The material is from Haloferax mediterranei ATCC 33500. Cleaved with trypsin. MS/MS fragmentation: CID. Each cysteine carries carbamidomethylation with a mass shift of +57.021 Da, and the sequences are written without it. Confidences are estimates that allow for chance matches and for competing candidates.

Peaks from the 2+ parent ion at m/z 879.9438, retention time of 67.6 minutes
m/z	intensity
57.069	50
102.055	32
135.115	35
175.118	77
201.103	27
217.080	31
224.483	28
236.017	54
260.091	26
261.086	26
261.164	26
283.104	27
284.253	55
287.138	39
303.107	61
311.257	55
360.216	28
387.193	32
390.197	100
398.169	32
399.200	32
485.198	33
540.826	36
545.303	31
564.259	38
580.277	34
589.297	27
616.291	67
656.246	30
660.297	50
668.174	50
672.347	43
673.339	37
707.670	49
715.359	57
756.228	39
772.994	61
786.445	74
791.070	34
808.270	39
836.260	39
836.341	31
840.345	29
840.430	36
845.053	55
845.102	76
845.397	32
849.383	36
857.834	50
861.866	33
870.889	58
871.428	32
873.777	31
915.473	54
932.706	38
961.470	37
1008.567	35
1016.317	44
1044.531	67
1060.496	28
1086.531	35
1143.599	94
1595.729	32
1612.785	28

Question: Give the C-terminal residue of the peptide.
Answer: Lysine, K.

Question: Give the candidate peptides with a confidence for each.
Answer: AAGSESLVEELQNANVK
Probability: 0.99

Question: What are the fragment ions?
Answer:
102.055 imm E
287.138 b4
398.169 b5-H2O
399.200 internal NANV
485.198 b6-H2O
545.303 y5
616.291 b7
715.359 b8
786.445 y7
871.428 precursor-NH3++
1044.531 y9
1086.531 b11
1143.599 y10
1612.785 b16

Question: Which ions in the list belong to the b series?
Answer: b4, b7, b8, b11 and b16.

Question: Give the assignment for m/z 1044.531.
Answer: You are looking at y9 at m/z 1044.531, which corresponds to the last 9 residues (EELQNANVK), charge 1+.

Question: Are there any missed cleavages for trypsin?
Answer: No, none.